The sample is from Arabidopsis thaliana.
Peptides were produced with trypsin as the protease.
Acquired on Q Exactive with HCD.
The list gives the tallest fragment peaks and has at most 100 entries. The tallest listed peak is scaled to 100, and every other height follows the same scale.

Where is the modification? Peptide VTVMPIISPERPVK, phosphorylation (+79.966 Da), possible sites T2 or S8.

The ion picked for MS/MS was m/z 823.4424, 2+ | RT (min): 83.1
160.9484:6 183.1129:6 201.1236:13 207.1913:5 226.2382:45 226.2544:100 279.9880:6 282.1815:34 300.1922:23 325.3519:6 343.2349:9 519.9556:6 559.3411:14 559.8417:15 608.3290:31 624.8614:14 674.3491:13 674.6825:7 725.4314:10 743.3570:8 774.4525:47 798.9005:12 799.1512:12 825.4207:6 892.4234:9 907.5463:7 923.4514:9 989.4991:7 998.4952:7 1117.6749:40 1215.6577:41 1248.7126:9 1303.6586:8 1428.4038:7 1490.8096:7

Evidence: b3+ at 300.1922, y10++ at 608.3290 and y10+ at 1215.6577. Fits S8. Does not fit T2. The residue carrying it is S8: VTVMPIIS(ph)PERPVK.

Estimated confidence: 0.99
Peak assignments:
b2-H2O+	183.1129
b2+	201.1236
b3-H2O+	282.1815
b3+	300.1922
y3+	343.2349
y10-H3PO4++	559.3411
y10-H3PO4++ iso1	559.8417
y10++	608.3290
y11-H3PO4++	624.8614
y6+	725.4314
precursor-H3PO4++	774.4525
y7+	892.4234
y10-H3PO4+	1117.6749
y10+	1215.6577
y11-H3PO4+	1248.7126
b11+	1303.6586